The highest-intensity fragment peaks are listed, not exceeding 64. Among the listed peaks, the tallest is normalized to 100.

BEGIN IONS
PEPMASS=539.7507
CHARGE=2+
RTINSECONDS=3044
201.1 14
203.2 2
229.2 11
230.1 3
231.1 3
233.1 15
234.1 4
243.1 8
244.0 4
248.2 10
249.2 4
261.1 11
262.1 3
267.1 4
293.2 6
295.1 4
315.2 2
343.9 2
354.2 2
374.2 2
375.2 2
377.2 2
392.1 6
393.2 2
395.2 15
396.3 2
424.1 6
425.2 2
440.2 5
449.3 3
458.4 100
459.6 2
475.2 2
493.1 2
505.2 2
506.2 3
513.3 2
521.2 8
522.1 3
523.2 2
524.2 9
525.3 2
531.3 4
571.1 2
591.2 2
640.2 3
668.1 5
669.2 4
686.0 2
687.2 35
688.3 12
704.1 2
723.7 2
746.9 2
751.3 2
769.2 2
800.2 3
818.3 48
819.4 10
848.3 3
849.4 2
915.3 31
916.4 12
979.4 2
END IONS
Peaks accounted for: 458.4 (y(7)++), 818.3 (y(6)+), 687.2 (y(5)+), 915.3 (y(7)+), 395.2 (y(3)+), 233.1 (a(2)+), 688.3 (y(5)+ 13C), 916.4 (y(7)+ 13C), 261.1 (b(2)+), 819.4 (y(6)+ 13C), 248.2 (y(2)+), 524.2 (y(4)+), 243.1 (b(2)-H2O+), 392.1 (b(3)+), 506.2 (y(4)-H2O+), 800.2 (y(6)-H2O+), 525.3 (y(4)+ 13C), 374.2 (b(3)-H2O+), 393.2 (b(3)+ 13C), 396.3 (y(3)+ 13C)
ID: YPMYEFTK
Assignment confidence: 99%
Modified residues: none
Formula: C52H71N9O14S
Matched intensity: 70%
Cleavages seen: 6 of 7
Cleavage: one end was not made by the enzyme
Order not fixed by the main ion series: T7-K8

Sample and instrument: Sample: Bacillus subtilis subsp. subtilis NCIB 3610 = ATCC 6051 = DSM 10. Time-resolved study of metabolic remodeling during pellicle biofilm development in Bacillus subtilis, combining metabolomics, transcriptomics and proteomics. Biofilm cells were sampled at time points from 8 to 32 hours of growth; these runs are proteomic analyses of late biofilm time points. Recorded for this sample: strain: NCIB 3610; material: pellicle biofilm cells; time: 28 h. Digestion was done with trypsin. Precursors were fragmented using HCD. Fragment masses are of low resolution, good to about 0.5 m/z.